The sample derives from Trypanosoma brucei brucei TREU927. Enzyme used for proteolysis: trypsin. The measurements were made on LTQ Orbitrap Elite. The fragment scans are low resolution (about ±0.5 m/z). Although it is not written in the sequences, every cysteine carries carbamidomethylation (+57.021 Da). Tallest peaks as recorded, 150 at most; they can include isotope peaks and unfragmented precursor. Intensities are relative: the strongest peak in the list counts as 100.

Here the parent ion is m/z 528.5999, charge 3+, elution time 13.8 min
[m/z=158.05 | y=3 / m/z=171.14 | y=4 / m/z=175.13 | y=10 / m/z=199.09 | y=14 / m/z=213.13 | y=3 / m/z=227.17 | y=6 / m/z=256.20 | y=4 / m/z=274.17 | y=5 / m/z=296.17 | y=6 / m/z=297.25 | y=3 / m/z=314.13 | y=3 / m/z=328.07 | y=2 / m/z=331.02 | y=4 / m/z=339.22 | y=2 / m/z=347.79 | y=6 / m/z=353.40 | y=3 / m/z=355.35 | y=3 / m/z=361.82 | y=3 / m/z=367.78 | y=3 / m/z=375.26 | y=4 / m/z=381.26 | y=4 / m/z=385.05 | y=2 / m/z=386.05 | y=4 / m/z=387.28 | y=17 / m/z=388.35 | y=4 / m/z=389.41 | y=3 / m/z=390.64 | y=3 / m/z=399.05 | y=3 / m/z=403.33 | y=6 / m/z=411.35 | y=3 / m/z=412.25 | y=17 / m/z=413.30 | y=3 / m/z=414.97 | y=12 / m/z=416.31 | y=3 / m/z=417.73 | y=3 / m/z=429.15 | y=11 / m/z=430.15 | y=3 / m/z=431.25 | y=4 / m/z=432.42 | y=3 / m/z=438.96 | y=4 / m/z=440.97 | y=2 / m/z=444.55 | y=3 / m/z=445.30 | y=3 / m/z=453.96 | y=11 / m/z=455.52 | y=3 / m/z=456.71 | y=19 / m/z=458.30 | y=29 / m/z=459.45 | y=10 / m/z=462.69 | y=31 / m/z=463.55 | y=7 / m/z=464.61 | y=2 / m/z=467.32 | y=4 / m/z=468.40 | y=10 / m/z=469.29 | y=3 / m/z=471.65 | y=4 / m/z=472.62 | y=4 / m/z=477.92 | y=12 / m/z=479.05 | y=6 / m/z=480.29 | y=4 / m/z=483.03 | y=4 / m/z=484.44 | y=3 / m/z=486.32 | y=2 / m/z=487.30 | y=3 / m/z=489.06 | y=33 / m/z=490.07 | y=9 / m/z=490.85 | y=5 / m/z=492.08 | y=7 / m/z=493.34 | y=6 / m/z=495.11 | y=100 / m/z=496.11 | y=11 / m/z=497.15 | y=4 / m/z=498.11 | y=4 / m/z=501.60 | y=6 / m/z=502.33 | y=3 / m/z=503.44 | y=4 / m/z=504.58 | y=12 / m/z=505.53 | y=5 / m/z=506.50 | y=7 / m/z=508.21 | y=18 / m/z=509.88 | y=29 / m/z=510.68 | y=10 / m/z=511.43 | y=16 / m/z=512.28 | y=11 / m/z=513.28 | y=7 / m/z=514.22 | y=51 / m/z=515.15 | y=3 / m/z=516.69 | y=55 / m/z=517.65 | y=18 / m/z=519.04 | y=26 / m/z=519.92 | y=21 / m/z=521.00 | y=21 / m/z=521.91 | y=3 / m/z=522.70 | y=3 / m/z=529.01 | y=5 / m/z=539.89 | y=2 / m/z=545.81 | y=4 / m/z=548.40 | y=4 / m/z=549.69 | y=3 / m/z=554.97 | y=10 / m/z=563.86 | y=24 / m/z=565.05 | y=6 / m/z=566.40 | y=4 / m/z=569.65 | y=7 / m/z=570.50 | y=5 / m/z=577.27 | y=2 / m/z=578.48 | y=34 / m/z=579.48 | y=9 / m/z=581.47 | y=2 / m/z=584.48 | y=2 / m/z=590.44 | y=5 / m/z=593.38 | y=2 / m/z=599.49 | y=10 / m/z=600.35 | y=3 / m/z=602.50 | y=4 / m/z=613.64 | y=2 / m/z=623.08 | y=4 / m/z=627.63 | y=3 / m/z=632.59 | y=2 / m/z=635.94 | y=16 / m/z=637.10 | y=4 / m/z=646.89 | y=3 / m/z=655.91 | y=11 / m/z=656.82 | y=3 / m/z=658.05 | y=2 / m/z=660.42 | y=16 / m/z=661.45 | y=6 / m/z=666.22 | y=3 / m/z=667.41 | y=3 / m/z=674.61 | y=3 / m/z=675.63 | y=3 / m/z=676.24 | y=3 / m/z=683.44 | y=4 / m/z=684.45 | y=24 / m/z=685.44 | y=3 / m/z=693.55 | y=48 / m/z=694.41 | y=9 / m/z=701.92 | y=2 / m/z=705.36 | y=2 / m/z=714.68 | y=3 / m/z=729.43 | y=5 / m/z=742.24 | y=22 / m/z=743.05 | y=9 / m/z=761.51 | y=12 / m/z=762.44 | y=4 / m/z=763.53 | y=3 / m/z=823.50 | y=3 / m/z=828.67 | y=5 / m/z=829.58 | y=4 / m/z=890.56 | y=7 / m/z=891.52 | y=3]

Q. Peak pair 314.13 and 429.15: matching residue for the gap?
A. That is a gap of 115.02, so it matches aspartate (D) (residue mass 115.03).

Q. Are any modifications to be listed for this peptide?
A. No.

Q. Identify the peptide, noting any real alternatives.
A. TPDDHKETMAALVR
Estimated confidence: 99%

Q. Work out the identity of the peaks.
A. 175.13 [y1]; 199.09 [b2]; 274.17 [y2]; 314.13 [b3]; 387.28 [y3]; 388.35 [y3 isotope]; 412.25 [b7^2]; 429.15 [b4]; 430.15 [b4 isotope]; 458.30 [y4]; 459.45 [y4 isotope]; 462.69 [b8^2 or y12^3]; 495.11 [y13^3]; 509.88 [y9^2]; 511.43 [y5-18]; 554.97 [b10-18^2]; 563.86 [b10^2]; 578.48 [y10^2]; 599.49 [b11^2]; 635.94 [y11^2]; 655.91 [b12^2]; 660.42 [y6]; 661.45 [y6 isotope]; 693.55 [y12^2]; 742.24 [y13^2]; 761.51 [y7]; 762.44 [y7 isotope]; 890.56 [y8]; 891.52 [y8 isotope]

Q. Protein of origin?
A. PROP1-like PPR domain-containing protein (TB927.1.2990, Q4GYS4), residues 962 to 975.